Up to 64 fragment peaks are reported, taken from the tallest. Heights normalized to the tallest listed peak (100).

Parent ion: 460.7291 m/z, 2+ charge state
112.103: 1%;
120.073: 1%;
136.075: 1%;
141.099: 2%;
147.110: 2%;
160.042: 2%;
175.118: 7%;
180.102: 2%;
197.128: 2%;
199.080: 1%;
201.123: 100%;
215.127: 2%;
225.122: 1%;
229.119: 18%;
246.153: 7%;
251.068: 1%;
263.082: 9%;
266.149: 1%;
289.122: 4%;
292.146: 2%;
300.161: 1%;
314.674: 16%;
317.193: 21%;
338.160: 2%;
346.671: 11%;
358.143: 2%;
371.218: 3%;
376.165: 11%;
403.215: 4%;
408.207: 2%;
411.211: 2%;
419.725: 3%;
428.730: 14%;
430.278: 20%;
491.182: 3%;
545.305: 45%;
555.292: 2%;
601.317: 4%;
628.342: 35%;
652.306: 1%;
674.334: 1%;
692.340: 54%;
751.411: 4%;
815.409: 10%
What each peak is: y1 = 175.118; y2 = 246.153; y3 = 317.193; y4 = 430.278; y5 = 545.305; y6 = 692.340; y6^2+ = 346.671; y7^2+ = 403.215; b2 = 229.119; b4 = 491.182; y6-CH4SO = 628.342; y6-H2O = 674.334; y6-CH4SO^2+ = 314.674; y6-NH3^2+ = 338.160; y7-CH4SO^2+ = 371.218; b3-H2O = 358.143; a2 = 201.123; prec-CH4SO^2+ = 428.730
Best candidate: DIM[Oxidation]DLAAR
Match confidence: 0.99
Modifications: oxidation on M3; Formula: C37H65N11O14S; Precursor error: +0.4 ppm; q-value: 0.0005; Precursor neutral mass: 919.444 Da

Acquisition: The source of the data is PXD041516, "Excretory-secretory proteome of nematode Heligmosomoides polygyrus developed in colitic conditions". The biological material was derived from Heligmosomoides polygyrus bakeri. Enzyme used for proteolysis: trypsin. The peptides were measured on LTQ Orbitrap Elite.